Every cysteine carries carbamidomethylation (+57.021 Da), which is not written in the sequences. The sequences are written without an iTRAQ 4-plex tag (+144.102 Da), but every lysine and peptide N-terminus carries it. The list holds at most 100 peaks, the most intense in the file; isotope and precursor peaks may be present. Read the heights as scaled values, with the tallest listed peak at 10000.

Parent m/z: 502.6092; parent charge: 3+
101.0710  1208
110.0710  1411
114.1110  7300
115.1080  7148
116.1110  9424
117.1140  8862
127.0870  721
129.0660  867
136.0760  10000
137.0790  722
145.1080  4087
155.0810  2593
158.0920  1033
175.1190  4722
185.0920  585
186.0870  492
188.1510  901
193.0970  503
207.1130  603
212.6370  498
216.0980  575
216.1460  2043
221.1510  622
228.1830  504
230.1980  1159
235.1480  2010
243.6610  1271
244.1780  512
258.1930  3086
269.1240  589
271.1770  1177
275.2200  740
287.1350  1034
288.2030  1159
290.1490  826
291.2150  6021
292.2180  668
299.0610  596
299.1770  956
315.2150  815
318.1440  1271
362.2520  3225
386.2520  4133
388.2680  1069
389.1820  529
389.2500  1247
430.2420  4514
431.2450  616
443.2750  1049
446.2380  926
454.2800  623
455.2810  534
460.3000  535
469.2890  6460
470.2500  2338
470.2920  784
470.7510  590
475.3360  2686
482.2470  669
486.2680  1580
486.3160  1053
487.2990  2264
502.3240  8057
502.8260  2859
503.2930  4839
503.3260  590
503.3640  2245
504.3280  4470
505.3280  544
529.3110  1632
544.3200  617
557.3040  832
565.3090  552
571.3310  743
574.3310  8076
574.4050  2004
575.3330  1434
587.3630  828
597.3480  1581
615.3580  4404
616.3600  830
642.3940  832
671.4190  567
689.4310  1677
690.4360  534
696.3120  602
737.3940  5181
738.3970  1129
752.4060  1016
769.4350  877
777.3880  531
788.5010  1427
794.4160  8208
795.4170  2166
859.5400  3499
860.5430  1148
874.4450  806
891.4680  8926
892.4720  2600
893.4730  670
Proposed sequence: IQTQPGYANTLR
Estimated probability: 99%
Molecular formula: C63[13C]3H108N19[15N]O20 | Theoretical neutral mass: 1504.8120 Da | Matched intensity: 62% | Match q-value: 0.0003 | Organism: Mus musculus | Precursor neutral mass: 1504.806 Da | Order not shown by the fragments: A8-N9
Identified fragments: [(175.1190, "y1"), (288.2030, "y2"), (389.2500, "y3"), (574.3310, "y5"), (737.3940, "y6"), (794.4160, "y7"), (891.4680, "y8"), (446.2380, "y8^2+"), (258.1930, "b1"), (386.2520, "b2"), (487.2990, "b3"), (615.3580, "b4"), (769.4350, "b6"), (158.0920, "y1-17"), (271.1770, "y2-17"), (486.2680, "y4-17"), (557.3040, "y5-17"), (777.3880, "y7-17"), (874.4450, "y8-17"), (469.2890, "b3-18"), (597.3480, "b4-18"), (752.4060, "b6-17"), (230.1980, "a1"), (587.3630, "a4"), (127.0870, "internal PG-28"), (155.0810, "internal PG"), (186.0870, "internal AN"), (216.0980, "internal NT"), (269.1240, "internal ANT-18"), (287.1350, "internal ANT"), (318.1440, "internal PGY"), (389.1820, "internal PGYA"), (101.0710, "imm. Q"), (136.0760, "imm. Y"), (145.1080, "intact tag"), (114.1110, "reporter ion"), (115.1080, "reporter ion"), (116.1110, "reporter ion"), (117.1140, "reporter ion"), (137.0790, "imm. Y isotope"), (470.2920, "b3-18 isotope"), (575.3330, "y5 isotope"), (616.3600, "b4 isotope"), (738.3970, "y6 isotope"), (795.4170, "y7 isotope"), (892.4720, "y8 isotope"), (893.4730, "y8 2nd isotope")]

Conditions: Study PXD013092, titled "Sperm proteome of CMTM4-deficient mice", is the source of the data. The sample was sourced from Mus musculus. The sample: material: sperm; itraq mix: Cmtm4 knockout and wild type. The proteins were cleaved with trypsin. Data acquired on Q Exactive.